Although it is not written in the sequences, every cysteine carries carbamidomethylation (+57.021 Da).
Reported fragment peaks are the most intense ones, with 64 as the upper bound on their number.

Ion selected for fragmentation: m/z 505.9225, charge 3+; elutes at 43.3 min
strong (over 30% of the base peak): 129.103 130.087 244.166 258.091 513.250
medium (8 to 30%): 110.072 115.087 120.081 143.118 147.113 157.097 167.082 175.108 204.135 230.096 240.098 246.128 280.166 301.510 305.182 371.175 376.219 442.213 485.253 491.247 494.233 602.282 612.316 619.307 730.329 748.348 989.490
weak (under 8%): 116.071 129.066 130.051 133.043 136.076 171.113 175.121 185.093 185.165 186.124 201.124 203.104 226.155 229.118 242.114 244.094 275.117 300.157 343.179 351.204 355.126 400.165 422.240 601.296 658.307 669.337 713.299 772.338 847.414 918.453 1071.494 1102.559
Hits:
- GVPCIAAVEQDATGK (0.99)
Explained intensity: 69%; Measured neutral mass: 1514.746 Da; Residues whose order the peaks leave open: G1-V2, P3-I5
Fragment assignments:
147.113	y1 +K
204.135	y2 +G
305.182	y3 +T
376.219	y4 +A
491.247	y5 +D
246.128	y5(2+)
619.307	y6 +Q
748.348	y7 +E
847.414	y8 +V
918.453	y9 +A
989.490	y10 +A
157.097	b2 +GV
669.337	b7
130.087	y1-NH3
186.124	y2-H2O
601.296	y6-H2O
602.282	y6-NH3
129.103	a2
226.155	a3
143.118	int AV-CO
171.113	int AV
201.124	int VE-CO
229.118	int VE
230.096	int PC-CO
244.094	int QD
258.091	int PC
300.157	int AVE
371.175	int PCI
442.213	int PCIA
513.250	int PCIAA
612.316	int PCIAAV
133.043	imm. C(cam)

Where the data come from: The sample was prepared from Streptomyces peucetius subsp. caesius. Protease: trypsin. Instrument = Q Exactive HF; fragmentation = HCD.